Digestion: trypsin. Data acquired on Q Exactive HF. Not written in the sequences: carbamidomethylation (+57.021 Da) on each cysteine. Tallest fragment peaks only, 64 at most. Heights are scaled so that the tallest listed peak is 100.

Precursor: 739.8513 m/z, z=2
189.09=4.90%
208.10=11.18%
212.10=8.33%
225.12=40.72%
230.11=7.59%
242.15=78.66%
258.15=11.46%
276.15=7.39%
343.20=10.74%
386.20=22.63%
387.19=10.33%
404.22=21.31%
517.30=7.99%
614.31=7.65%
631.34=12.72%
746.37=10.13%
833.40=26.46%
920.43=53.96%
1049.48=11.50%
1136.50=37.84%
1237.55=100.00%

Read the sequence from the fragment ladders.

The precursor appears at m/z 739.8513 with charge 2+; its neutral mass is 1477.688 Da.

y ladder as read from the C-terminus, with water plus a proton (19.018) as the base:
y2 276.15: +257.13 = possibly A + W, or E + K, or R + T (order not shown)
y3 404.22: +128.07 = Q
y4 517.30: +113.08 = L/I
y5 631.34: +114.04 = N
y6 746.37: +115.03 = D
y7 833.40: +87.03 = S
y8 920.43: +87.03 = S
y9 1049.48: +129.05 = E
y10 1136.50: +87.02 = S
y11 1237.55: +101.05 = T
Taking the last y ion from MH+ leaves 241.15 = possibly L/I + Q (order not shown)

b series from the N-terminal end, starting value H+ (1.007):
b2 242.15: +241.14 = possibly L/I + Q (order not shown)
b3 343.20: +101.05 = T

Reading, N- to C-terminus: [gap 241.14]TSESSDNLQ[gap 257.13] (unresolved stretches are given as masses). Leu and Ile weigh the same, so both are written L.

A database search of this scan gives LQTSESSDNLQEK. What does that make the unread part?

- LQ: calculated 241.143, observed 241.14
- EK: calculated 257.138, observed 257.13
The whole peptide comes to 1477.690 Da, against 1477.688 measured.

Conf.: 0.99
Assigned peaks:
189.09,internal-TS
212.10,internal-QT-H2O
225.12,b2-NH3
230.11,internal-QT
242.15,b2
258.15,y2-H2O
276.15,y2
343.20,b3
386.20,y3-H2O
387.19,y3-NH3
404.22,y3
517.30,y4
614.31,y5-NH3
631.34,y5
746.37,y6
833.40,y7
920.43,y8
1049.48,y9
1136.50,y10
1237.55,y11